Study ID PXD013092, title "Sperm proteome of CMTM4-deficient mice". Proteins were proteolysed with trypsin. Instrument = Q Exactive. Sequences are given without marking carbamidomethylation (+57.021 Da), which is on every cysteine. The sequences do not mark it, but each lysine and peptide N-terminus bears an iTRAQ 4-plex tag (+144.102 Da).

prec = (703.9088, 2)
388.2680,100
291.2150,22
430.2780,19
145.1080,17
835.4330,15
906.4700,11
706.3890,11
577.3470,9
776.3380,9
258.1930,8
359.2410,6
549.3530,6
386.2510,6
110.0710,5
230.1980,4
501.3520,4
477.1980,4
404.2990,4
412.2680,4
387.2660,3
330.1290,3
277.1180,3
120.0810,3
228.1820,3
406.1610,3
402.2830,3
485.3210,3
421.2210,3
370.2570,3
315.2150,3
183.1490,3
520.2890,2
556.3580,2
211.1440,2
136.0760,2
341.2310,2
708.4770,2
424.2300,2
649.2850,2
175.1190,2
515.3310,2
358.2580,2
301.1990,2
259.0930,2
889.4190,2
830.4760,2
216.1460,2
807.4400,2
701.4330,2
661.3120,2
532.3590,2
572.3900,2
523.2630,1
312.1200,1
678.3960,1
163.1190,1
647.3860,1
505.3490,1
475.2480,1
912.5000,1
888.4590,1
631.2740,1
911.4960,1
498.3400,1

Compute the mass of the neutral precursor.
(m/z − 1.00728) × 2 = 1405.803 Da.

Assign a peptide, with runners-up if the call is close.
* LTAFEEAIPK (99%)

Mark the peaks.
291.2150 -> y1 +K | 388.2680 -> y2 +P | 501.3520 -> y3 +I | 572.3900 -> y4 +A | 701.4330 -> y5 +E | 830.4760 -> y6 +E | 258.1930 -> b1 +L | 359.2410 -> b2 +T | 430.2780 -> b3 +A | 577.3470 -> b4 +F | 706.3890 -> b5 +E | 835.4330 -> b6 +E | 906.4700 -> b7 +A | 370.2570 -> y2-H2O | 341.2310 -> b2-H2O | 412.2680 -> b3-H2O | 888.4590 -> b7-H2O | 230.1980 -> a1 | 402.2830 -> a3 | 549.3530 -> a4 | 678.3960 -> a5 | 807.4400 -> a6 | 183.1490 -> int IP-CO | 211.1440 -> int IP | 259.0930 -> int EE | 277.1180 -> int FE | 312.1200 -> int EEA-H2O | 330.1290 -> int EEA | 406.1610 -> int FEE | 477.1980 -> int AFEE | 120.0810 -> imm. F | 145.1080 -> whole tag

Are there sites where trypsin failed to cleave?
None were missed.

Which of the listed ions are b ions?
b1, b2, b3, b4, b5, b6 and b7.

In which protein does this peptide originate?
Aspartyl aminopeptidase (Dnpep, Q9Z2W0), residues 328 to 337; number of other genes with the same peptide: 1.